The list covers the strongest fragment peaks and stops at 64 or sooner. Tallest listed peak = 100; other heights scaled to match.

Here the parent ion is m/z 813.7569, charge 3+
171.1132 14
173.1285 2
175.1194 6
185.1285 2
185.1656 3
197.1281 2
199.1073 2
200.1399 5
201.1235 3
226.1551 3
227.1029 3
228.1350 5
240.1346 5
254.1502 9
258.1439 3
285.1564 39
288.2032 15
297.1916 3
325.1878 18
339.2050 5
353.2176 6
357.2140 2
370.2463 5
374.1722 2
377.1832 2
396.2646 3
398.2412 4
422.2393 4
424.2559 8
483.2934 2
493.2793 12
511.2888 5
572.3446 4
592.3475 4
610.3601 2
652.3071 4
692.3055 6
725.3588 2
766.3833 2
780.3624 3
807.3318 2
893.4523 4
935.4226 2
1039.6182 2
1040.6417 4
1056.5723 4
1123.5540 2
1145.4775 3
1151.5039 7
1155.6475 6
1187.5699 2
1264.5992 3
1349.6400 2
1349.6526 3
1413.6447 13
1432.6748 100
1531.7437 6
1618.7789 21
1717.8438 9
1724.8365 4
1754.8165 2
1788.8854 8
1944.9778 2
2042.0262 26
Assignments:
- y1 +R, 175.1194
- y2 +L, 288.2032
- y5 +C[Carbamidomethyl]ED, 692.3055
- y6 +D, 807.3318
- y7 +K, 935.4226
- y9 +SE, 1151.5039
- y12 +PAL, 1432.6748
- y13 +V, 1531.7437
- y13^2, 766.3833
- y14 +S, 1618.7789
- y15 +V, 1717.8438
- y16 +A, 1788.8854
- y18 +GV, 1944.9778
- y19 +P, 2042.0262
- b2 +GL, 171.1132
- b3 +N, 285.1564
- b4 +L, 398.2412
- a4, 370.2463
- internal LS-28, 173.1285
- internal AL, 185.1285
- internal VP, 197.1281
- internal LN-28, 200.1399
- internal LS, 201.1235
- internal LN, 228.1350
- internal EK-18, 240.1346
- internal PGV, 254.1502
- internal EK, 258.1439
- internal NLP, 325.1878
- internal VAVS, 357.2140
- internal PGVAV, 424.2559
- internal PGVAVS, 511.2888
Likeliest peptide: GLNLPGVAVSVPALSEKDC[Carbamidomethyl]EDLR
ID confidence: 99%
Calculated monoisotopic mass: 2438.2475 Da; Precursor mass error: +0.6 ppm; Share of listed intensity explained: 73%; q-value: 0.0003; Organism: Streptomyces rimosus; Observed mass: 2438.249 Da; Order not fixed by the main ion series: G1-L2, G6-V7, P12-L14, S15-E16, C19-D21

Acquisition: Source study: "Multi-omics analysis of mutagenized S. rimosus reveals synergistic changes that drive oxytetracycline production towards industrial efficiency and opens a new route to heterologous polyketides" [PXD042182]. Derived from Streptomyces rimosus subsp. rimosus. Recorded for this sample: material: cells. The sample was digested using trypsin. Data acquired on Q Exactive HF. These are deconvoluted peaks, so an ion of higher charge, the precursor included, can appear at its 1+ m/z.